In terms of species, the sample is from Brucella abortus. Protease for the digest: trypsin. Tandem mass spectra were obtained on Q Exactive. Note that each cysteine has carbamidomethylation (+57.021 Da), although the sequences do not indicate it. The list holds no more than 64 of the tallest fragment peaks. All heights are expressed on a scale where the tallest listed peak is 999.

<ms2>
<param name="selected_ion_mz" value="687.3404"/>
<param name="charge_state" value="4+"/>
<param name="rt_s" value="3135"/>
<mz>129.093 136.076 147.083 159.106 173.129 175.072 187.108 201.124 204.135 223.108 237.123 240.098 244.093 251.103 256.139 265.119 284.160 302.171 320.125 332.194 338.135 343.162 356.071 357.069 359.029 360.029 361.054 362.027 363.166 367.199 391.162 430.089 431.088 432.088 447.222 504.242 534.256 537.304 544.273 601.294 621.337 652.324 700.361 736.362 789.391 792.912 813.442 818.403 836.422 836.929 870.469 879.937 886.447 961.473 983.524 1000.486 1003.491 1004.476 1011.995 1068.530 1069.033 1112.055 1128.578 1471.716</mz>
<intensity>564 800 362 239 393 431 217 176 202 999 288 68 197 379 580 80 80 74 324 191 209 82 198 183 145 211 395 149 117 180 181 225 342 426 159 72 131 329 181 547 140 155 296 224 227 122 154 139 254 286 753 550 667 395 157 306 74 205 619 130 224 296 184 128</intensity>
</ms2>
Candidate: SSVSYSLTYSSIDDIKNPHDGLYGK (confident, 99%)
Modifications: none | Formula: C121H184N30O43 | Calculated monoisotopic mass: 2745.3134 Da | Precursor error: +7.0 ppm | Explained intensity: 44% | Bond coverage: 18 of 24 | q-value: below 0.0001 | Protein: Outer membrane protein assembly factor BamA (bamA, Q57CY5) | Protein positions: 575-599 | Observed mass: 2745.332 Da | Residues whose order the peaks leave open: V3-Y5, G21-L22, G24-K25
Ion assignments:
136.076	immonium Y
175.072	b2
187.108	y2-NH3
204.135	y2
284.160	int SLT-H2O
302.171	int SLT
320.125	int SYS-H2O
338.135	int SYS
343.162	b4-H2O
367.199	y3
537.304	y5
621.337	y11(2+)
652.324	y6
736.362	y13(2+)
789.391	y7
792.912	y14(2+)
836.422	y15(2+)
836.929	y15(2+)+i
879.937	y16(2+)
886.447	y8
961.473	y17(2+)
1000.486	y9
1003.491	y18-NH3(2+)
1011.995	y18(2+)
1068.530	y19(2+)
1069.033	y19(2+)+i
1112.055	y20(2+)
1128.578	y10
1471.716	y13